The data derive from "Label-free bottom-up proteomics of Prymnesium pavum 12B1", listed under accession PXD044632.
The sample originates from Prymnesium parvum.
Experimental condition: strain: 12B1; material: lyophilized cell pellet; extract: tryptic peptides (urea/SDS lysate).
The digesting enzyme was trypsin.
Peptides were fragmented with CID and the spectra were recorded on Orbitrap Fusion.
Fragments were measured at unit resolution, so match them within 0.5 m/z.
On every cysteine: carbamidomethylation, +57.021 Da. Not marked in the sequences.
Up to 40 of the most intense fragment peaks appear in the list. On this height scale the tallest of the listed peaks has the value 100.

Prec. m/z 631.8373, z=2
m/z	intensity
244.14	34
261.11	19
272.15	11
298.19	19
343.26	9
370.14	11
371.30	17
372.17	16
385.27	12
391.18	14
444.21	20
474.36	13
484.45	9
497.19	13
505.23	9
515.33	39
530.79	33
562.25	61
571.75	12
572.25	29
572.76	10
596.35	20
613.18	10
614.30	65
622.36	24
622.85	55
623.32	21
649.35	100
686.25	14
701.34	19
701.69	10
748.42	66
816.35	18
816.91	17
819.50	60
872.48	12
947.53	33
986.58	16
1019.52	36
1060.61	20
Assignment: TTLQAVSGNFPK 99%
Elemental formula: C56H91N15O18
Bond coverage: 9 of 11
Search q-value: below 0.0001
From protein: Ciliary microtubule inner protein 2A-C-like domain-containing protein (AB1Y20_002407, A0AB34JB08)
Residues: 95-106
Taxon: Prymnesium parvum
Precursor neutral mass: 1261.660 Da
Annotation:
244.14	34	y2
261.11	19	unknown
272.15	11	unknown
298.19	19	b3-H2O
343.26	9	unknown
370.14	11	unknown
371.30	17	unknown
372.17	16	unknown
385.27	12	unknown
391.18	14	y3
444.21	20	b4
474.36	13	y9 2+
484.45	9	unknown
497.19	13	b5-H2O
505.23	9	y4
515.33	39	b5
530.79	33	y10 2+
562.25	61	y5
571.75	12	unknown
572.25	29	unknown
572.76	10	unknown
596.35	20	b6-H2O
613.18	10	unknown
614.30	65	b6
622.36	24	unknown
622.85	55	precursor-H2O 2+
623.32	21	unknown
649.35	100	y6
686.25	14	unknown
701.34	19	b7
701.69	10	unknown
748.42	66	y7
816.35	18	unknown
816.91	17	unknown
819.50	60	y8
872.48	12	b9
947.53	33	y9
986.58	16	unknown
1019.52	36	b10
1060.61	20	y10